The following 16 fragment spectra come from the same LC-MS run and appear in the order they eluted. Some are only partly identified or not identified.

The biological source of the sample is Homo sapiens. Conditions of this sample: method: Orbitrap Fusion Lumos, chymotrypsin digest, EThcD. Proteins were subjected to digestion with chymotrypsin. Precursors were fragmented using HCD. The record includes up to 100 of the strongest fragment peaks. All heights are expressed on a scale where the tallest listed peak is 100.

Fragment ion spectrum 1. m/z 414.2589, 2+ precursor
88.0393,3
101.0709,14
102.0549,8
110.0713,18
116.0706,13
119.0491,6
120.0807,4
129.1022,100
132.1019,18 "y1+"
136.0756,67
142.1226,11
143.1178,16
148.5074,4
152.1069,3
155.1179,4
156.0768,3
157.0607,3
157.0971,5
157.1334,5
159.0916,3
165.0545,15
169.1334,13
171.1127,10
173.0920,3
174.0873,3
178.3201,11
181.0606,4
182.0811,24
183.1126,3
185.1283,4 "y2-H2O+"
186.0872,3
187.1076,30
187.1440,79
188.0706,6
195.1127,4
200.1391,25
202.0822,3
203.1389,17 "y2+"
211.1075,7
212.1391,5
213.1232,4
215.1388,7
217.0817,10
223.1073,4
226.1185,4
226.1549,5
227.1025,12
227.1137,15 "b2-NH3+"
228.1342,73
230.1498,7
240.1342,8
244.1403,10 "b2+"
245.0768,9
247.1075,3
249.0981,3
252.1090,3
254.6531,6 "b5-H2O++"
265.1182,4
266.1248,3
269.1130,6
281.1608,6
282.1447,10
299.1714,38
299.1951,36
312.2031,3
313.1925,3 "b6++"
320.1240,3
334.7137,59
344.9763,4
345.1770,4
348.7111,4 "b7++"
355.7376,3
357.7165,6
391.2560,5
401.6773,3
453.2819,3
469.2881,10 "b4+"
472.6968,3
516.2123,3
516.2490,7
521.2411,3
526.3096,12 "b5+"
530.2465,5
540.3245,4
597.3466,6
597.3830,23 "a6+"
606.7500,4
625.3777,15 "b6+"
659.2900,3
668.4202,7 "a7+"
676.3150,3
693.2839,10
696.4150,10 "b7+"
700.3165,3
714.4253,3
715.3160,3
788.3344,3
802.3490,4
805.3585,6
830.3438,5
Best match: SRPKGVAL (medium, 75%)

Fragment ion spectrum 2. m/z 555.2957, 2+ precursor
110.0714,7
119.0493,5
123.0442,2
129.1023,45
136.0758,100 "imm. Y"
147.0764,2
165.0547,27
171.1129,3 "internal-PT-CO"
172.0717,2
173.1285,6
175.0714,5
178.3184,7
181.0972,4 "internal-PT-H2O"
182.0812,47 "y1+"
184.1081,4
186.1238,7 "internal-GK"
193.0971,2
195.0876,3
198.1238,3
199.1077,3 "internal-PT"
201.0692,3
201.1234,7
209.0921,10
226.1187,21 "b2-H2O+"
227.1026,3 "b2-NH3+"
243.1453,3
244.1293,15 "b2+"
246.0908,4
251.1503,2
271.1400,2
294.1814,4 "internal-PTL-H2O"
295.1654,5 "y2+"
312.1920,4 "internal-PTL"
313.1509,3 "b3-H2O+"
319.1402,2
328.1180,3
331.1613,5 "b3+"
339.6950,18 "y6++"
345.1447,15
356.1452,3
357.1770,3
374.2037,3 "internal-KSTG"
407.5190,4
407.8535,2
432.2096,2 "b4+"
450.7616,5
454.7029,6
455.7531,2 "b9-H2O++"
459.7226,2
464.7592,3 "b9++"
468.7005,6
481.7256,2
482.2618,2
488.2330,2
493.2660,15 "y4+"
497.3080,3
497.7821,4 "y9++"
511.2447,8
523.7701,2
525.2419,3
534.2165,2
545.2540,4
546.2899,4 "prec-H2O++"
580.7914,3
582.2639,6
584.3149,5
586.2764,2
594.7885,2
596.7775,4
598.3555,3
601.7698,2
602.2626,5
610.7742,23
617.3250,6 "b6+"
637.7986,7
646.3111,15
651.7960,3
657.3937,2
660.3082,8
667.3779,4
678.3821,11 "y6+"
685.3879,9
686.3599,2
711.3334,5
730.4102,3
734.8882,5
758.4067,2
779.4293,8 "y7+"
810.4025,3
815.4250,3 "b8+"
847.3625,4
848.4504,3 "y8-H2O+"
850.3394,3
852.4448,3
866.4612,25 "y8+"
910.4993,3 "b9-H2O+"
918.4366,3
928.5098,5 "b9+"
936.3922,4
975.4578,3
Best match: DKSTGKPTLY (high, 99%)
Elemental formula: C49H80N12O17
Bond coverage: 7 of 9
Source protein: Immunoglobulin mu heavy chain (P0DOX6)
Protein positions: 553-562

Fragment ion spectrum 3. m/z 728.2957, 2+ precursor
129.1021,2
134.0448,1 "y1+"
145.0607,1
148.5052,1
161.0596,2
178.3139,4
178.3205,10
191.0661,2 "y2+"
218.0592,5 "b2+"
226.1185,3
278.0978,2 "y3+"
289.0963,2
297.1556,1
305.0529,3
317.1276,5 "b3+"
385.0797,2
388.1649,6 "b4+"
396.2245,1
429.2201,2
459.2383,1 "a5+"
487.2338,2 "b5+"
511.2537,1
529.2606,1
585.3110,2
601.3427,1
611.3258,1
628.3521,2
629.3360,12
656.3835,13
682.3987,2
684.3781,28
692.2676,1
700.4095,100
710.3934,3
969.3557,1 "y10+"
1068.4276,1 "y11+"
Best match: GC(+57.02)VAVGSSTC(+57.02)QASGD (fairly high, 90%)
Elemental formula: C54H90N18O25S2
Bond coverage: 7 of 14
Source protein: IgGFc-binding protein (FCGBP, Q9Y6R7)
Protein positions: 1243-1257

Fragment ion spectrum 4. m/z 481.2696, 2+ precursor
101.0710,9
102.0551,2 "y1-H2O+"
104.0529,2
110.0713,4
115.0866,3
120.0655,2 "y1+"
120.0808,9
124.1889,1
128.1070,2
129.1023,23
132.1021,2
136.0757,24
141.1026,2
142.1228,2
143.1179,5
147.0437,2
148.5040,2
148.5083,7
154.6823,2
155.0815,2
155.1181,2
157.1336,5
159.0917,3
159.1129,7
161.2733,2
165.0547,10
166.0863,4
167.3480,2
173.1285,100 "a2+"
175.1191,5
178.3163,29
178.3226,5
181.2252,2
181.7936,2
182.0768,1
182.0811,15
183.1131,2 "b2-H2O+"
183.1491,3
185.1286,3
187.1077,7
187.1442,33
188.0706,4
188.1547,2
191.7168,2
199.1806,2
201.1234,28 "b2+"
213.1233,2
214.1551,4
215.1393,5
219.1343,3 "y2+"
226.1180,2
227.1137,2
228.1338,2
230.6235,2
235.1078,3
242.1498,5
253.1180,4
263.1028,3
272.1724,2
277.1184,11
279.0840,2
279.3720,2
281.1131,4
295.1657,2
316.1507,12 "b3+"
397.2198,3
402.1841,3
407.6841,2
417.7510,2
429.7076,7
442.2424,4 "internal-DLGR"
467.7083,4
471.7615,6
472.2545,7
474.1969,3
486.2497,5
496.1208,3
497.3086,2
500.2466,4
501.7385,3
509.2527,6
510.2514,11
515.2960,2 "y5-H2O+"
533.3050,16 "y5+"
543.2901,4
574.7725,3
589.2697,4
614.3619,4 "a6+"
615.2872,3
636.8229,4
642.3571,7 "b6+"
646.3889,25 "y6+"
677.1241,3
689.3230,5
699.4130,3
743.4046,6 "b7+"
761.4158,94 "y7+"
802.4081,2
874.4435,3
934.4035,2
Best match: TVDLGRTVT (high, 99%)
Elemental formula: C40H72N12O15
Bond coverage: 6 of 8
Source protein: Polymeric immunoglobulin receptor (PIGR, P01833)
Protein positions: 141-149

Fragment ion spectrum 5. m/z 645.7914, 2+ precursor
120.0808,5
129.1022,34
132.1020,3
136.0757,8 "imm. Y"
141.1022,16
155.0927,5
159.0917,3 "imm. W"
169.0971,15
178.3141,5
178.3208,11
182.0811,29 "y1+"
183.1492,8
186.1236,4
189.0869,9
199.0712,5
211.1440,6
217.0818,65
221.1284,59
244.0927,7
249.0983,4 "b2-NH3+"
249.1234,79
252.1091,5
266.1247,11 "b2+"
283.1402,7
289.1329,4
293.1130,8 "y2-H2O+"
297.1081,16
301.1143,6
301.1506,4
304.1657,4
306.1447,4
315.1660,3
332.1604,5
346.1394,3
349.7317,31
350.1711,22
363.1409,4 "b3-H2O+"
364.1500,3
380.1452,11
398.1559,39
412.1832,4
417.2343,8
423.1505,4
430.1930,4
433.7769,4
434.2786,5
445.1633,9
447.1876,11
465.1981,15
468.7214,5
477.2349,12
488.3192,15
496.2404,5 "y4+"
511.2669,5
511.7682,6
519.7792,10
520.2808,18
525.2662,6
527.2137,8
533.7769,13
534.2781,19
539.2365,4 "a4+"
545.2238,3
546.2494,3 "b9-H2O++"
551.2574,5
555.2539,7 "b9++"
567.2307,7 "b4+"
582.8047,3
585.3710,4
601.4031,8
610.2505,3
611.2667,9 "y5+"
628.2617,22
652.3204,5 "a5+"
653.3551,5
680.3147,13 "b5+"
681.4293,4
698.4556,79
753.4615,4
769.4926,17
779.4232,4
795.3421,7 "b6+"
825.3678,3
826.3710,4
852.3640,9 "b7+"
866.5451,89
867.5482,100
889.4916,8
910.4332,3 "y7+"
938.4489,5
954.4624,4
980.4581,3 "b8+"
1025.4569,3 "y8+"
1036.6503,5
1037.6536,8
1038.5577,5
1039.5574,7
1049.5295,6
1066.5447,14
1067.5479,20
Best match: HQDWLN(+0.98)GKEY (fairly high, 90%)
Elemental formula: C58H79N15O19
Bond coverage: 8 of 9

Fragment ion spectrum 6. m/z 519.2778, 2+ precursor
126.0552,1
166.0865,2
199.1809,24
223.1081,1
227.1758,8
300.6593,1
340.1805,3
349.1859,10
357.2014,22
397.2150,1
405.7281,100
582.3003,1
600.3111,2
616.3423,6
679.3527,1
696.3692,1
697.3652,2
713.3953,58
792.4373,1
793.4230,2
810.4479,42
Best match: unassigned

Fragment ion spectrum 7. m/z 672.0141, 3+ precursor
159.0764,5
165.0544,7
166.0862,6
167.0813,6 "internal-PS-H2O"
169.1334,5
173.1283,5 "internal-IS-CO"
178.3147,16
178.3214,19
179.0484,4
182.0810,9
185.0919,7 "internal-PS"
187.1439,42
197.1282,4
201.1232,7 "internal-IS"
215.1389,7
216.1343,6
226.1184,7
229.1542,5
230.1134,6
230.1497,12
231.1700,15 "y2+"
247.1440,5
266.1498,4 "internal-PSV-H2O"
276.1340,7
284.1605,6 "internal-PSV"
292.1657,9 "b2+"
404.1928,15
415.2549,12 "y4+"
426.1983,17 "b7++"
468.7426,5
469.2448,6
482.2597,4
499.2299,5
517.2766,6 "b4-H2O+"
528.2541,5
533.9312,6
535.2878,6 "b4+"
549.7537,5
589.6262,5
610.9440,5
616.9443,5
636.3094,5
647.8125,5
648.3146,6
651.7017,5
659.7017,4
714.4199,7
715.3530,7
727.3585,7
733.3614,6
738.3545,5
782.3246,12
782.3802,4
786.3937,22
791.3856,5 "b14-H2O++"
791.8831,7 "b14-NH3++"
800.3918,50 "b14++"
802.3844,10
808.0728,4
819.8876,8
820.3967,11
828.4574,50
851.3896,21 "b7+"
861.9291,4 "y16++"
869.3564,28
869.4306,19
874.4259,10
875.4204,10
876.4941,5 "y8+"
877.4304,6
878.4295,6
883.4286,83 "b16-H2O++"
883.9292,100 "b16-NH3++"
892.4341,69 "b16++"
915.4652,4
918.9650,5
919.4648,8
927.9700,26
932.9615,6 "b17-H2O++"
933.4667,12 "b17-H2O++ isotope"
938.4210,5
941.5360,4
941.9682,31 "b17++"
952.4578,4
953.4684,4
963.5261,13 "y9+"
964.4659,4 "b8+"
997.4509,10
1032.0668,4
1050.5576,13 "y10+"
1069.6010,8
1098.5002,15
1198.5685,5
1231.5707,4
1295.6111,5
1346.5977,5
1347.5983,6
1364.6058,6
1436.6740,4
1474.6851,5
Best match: KYKN(+0.98)NSDISSTRGFPSVL (fairly high, 90%) or KYKNN(+0.98)SDISSTRGFPSVL (very low, 10%)
Positional isomers that this scan does not fully resolve.
Elemental formula: C88H140N24O30
Bond coverage: 9 of 17
Source protein: Immunoglobulin heavy constant mu (IGHM, P01871)
Protein positions: 43-60

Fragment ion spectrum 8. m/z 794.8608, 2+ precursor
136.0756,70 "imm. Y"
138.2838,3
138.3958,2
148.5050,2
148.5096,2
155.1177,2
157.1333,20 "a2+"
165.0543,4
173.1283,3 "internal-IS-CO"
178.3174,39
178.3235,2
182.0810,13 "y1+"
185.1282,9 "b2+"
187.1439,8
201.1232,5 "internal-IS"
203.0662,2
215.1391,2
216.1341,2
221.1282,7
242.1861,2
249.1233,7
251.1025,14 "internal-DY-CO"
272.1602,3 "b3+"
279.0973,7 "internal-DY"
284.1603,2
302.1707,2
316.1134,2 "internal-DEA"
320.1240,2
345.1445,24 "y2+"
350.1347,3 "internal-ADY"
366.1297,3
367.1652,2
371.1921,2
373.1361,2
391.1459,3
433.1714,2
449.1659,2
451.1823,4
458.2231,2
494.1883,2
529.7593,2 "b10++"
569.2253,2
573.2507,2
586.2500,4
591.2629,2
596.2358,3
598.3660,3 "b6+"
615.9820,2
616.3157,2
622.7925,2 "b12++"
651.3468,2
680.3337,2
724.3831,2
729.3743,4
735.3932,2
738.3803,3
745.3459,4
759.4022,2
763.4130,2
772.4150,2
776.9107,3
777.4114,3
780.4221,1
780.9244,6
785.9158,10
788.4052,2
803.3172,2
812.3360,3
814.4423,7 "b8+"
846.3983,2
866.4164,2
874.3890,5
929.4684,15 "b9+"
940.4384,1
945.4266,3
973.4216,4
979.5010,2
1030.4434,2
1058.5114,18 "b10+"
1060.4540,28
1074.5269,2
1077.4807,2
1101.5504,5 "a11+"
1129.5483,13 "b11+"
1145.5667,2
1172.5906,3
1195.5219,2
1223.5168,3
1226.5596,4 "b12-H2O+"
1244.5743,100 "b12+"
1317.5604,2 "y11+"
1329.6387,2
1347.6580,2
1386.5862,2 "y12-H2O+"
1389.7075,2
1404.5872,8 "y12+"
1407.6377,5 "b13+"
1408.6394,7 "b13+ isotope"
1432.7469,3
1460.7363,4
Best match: AISGLRSEDEADYY (fairly high, 90%)
Elemental formula: C68H101N17O27
Bond coverage: 9 of 13

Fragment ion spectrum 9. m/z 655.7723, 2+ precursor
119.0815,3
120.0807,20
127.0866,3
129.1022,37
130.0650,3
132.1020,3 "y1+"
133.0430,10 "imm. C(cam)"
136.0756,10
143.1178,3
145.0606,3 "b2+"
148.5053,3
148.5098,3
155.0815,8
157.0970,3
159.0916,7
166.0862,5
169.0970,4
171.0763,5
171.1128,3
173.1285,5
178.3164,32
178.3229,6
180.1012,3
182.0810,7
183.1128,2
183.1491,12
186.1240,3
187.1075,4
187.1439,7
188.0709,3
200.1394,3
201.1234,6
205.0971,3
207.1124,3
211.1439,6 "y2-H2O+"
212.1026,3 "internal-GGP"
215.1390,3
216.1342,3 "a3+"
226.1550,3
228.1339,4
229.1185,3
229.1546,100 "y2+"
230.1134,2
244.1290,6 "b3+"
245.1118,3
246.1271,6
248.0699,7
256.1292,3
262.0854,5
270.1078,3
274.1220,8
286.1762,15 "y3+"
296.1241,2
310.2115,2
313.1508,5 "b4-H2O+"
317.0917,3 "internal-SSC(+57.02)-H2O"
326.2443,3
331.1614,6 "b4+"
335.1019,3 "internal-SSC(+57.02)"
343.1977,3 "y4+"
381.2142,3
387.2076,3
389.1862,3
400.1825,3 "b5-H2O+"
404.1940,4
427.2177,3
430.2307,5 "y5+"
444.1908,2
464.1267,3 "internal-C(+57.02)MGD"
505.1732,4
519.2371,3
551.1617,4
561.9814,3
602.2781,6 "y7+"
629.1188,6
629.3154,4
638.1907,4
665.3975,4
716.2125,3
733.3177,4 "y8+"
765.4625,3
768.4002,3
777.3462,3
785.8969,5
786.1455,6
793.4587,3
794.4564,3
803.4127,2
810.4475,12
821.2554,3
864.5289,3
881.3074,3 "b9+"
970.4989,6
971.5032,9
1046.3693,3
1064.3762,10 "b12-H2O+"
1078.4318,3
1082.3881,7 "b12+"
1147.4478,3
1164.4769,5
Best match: SGVSSC(+57.02)MGDSGGPL (high, 99%)
Elemental formula: C50H83N15O22S2
Bond coverage: 10 of 13

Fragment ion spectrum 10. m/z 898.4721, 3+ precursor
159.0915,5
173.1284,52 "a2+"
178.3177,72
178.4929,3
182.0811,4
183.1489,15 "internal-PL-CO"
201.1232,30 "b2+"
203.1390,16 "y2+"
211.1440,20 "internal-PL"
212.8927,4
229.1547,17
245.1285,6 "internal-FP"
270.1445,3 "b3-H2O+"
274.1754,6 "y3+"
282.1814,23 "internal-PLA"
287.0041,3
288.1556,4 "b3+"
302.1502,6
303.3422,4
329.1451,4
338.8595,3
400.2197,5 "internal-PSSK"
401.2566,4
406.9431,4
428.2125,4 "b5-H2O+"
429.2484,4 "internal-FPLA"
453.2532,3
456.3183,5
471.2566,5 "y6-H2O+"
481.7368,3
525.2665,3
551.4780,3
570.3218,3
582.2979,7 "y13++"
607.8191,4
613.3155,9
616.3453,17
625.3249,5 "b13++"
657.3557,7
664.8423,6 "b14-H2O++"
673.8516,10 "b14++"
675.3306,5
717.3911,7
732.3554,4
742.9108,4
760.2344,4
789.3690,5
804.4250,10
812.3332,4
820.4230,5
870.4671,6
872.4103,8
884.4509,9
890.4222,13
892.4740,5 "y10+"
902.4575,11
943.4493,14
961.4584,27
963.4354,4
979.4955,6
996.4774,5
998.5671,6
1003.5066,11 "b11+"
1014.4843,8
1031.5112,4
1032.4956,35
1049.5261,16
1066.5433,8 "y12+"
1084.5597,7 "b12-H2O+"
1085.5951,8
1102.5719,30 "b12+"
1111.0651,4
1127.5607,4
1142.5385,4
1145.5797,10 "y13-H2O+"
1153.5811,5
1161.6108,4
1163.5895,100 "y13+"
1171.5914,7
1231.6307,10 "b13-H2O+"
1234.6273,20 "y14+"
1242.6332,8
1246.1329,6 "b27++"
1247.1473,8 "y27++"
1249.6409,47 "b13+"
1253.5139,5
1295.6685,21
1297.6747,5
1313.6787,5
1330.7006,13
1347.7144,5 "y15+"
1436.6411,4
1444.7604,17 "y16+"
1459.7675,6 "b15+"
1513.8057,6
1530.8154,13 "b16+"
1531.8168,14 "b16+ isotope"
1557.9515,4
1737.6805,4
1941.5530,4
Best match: TVSSASTKGPSVFPLAPSSKSTSGGTAAL (fairly high, 90%)
Elemental formula: C116H193N31O42
Bond coverage: 12 of 28
Source protein: Immunoglobulin gamma-1 heavy chain (P0DOX5)
Protein positions: 116-144

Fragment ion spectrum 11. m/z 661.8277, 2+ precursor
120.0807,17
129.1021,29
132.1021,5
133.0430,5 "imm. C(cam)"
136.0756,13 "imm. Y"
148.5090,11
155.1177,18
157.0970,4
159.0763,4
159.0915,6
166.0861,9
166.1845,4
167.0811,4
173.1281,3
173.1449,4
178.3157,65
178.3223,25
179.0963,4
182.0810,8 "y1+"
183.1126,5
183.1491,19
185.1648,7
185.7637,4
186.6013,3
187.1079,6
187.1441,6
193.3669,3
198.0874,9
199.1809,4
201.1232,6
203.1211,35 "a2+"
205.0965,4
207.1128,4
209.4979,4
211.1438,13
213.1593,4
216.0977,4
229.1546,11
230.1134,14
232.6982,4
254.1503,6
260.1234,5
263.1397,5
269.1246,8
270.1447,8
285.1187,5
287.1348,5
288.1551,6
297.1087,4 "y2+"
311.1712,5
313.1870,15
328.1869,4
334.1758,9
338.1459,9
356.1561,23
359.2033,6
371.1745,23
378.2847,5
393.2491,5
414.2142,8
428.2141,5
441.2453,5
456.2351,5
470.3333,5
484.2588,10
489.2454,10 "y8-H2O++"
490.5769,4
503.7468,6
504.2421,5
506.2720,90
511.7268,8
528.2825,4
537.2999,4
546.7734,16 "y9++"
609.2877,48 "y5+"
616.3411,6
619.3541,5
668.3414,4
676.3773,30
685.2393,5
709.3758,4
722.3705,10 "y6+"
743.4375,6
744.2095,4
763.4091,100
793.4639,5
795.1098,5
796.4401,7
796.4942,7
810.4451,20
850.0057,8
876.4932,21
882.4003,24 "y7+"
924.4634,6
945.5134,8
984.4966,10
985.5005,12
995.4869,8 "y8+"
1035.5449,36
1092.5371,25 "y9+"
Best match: VMPIC(+57.02)LPSKDY (high, 99%)
Elemental formula: C59H95N13O17S2
Bond coverage: 7 of 10
Source protein: Haptoglobin (HP, P00738)
Protein positions: 262-272

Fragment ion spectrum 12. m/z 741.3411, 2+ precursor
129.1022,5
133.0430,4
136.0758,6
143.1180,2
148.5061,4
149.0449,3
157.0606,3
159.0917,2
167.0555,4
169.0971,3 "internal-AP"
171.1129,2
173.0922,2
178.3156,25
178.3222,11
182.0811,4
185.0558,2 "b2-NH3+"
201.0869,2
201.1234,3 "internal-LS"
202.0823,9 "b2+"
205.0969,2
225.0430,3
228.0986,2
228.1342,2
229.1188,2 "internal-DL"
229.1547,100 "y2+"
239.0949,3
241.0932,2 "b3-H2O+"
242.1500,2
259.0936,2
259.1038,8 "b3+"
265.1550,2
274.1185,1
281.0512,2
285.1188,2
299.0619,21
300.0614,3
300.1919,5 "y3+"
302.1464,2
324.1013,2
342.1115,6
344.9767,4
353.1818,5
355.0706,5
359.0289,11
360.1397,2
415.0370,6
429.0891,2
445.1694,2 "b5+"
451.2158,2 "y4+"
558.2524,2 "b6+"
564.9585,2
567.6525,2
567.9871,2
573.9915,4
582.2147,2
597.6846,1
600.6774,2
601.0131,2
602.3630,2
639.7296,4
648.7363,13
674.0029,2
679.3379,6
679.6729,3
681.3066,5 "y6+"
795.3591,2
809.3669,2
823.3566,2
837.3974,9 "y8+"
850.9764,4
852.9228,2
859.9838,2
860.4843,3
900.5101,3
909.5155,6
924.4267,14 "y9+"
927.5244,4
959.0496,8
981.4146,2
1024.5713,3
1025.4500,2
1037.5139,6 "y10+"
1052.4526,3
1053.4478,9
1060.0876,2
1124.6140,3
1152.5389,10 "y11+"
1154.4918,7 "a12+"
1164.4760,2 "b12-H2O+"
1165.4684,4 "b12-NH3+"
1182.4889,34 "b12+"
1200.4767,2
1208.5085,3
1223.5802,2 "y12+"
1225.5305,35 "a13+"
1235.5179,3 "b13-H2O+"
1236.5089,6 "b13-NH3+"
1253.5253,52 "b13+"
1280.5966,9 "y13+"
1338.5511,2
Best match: SNGADLSGVTEEAPL + a sodium ion in place of a proton (+21.982 Da) (site open) (fairly high, 90%)
Source protein: Alpha-1-antitrypsin (SERPINA1, P01009)
Protein positions: 337-351

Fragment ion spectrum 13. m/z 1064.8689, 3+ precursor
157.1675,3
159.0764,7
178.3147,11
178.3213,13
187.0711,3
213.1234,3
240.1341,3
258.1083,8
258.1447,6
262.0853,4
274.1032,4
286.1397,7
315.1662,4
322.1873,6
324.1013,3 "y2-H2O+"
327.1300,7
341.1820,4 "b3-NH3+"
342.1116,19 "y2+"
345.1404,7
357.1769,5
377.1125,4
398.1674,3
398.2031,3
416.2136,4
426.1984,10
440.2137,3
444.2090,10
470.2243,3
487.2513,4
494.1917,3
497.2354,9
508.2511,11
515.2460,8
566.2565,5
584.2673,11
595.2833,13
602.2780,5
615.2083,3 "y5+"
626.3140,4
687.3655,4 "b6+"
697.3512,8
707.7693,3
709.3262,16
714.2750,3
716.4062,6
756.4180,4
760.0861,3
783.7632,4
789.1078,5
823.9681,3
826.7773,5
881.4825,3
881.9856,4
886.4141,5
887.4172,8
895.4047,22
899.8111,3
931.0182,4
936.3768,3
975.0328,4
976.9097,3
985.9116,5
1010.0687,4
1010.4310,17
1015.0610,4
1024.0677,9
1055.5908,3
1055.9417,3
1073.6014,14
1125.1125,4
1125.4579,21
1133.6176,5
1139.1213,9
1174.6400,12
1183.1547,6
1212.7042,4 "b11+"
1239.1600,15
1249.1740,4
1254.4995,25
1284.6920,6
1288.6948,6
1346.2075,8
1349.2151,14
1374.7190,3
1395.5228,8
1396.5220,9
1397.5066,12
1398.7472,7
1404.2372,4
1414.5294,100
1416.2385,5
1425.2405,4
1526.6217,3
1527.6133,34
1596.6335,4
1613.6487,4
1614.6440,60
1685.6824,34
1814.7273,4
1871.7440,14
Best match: TQKTIDRLAGKPTHINVSVVM(+15.99)AEADGTC(+57.02)Y with an M+1 precursor (low, 60%)

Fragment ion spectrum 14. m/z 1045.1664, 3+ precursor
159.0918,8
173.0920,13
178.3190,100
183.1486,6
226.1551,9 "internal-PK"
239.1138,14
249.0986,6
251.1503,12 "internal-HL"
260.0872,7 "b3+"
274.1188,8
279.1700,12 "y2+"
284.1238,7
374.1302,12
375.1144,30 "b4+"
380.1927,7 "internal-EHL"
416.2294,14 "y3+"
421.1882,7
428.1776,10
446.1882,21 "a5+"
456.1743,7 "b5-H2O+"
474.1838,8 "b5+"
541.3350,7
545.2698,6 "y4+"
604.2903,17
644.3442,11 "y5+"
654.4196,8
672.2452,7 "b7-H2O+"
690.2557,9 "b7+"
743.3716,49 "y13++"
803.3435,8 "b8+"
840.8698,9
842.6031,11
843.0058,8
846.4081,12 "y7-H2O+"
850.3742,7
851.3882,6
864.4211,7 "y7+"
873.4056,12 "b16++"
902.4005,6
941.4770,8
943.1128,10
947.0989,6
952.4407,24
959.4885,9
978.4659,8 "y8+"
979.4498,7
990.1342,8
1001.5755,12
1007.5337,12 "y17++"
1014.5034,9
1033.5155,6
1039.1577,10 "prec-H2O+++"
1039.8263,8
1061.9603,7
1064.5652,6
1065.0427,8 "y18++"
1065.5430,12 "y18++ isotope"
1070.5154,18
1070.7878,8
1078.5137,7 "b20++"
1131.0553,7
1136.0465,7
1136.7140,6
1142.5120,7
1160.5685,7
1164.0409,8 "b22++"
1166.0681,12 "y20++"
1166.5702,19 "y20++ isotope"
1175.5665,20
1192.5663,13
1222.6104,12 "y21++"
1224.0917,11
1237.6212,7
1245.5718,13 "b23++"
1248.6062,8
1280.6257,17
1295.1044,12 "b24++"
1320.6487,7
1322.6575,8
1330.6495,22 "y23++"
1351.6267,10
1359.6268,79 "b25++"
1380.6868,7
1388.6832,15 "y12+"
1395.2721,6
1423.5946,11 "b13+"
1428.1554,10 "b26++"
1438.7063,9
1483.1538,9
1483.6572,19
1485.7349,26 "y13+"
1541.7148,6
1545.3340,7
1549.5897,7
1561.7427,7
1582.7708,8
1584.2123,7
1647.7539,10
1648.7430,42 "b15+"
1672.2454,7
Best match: SGN(+0.98)DVTDISDDRFPKPPEIANGYVEHLF (fairly high, 95%)
Elemental formula: C139H205N35O48
Bond coverage: 17 of 27
Source protein: Haptoglobin-related protein (HPR, P00739)
Protein positions: 22-49

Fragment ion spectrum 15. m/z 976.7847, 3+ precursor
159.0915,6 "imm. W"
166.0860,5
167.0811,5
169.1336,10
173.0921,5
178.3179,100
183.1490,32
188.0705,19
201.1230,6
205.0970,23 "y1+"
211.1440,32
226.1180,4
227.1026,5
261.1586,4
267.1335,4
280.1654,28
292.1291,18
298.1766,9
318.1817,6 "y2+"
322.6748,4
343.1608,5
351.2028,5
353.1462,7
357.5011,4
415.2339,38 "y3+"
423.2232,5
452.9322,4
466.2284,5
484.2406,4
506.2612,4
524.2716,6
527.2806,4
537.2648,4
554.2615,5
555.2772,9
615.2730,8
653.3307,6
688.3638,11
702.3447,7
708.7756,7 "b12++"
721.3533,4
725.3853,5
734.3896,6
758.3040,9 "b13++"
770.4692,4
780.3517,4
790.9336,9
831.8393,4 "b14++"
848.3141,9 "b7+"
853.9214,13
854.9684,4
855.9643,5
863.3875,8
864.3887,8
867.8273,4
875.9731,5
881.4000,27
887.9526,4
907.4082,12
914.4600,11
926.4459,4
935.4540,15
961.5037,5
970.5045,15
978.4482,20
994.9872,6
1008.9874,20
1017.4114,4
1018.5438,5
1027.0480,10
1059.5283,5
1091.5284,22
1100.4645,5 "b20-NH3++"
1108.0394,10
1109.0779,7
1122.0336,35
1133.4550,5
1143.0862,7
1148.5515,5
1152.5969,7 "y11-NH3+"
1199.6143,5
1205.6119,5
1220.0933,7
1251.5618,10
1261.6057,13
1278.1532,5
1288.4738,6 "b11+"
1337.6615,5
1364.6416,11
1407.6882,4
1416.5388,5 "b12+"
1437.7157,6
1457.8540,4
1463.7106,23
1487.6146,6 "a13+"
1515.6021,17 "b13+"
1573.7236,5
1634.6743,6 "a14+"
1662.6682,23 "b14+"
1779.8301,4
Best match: C(+57.02)GNMDRNPNNDQVFPN(+0.98)GTLAPSIPIW (fairly high, 90%)
Elemental formula: C126H190N36O41S2
Bond coverage: 8 of 25
Source protein: IgGFc-binding protein (FCGBP, Q9Y6R7)

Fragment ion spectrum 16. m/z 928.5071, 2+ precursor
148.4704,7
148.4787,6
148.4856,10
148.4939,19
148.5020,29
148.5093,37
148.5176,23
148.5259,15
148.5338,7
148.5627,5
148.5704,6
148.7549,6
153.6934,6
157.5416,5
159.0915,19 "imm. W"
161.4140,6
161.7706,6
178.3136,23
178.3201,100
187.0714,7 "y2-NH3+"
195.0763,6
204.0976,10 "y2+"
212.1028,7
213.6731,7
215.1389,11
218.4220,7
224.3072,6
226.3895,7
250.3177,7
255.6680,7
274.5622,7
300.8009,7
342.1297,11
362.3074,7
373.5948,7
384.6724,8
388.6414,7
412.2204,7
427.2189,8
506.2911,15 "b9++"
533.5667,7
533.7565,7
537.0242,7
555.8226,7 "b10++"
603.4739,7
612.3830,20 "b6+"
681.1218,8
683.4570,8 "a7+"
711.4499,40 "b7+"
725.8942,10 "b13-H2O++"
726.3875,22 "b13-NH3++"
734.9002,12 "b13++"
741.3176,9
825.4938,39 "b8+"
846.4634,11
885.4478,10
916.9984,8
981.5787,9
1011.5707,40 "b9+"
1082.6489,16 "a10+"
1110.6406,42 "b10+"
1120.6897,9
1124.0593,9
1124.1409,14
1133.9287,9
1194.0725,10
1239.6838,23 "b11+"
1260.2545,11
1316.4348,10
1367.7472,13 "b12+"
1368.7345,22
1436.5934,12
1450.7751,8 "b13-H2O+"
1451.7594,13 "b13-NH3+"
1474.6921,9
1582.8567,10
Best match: ARVTALVNWVQ(+0.98)QTLAAN (high, 98%)
Elemental formula: C82H134N24O25
Bond coverage: 9 of 16
Source protein: Chymotrypsinogen A (P00766)
Protein positions: 229-245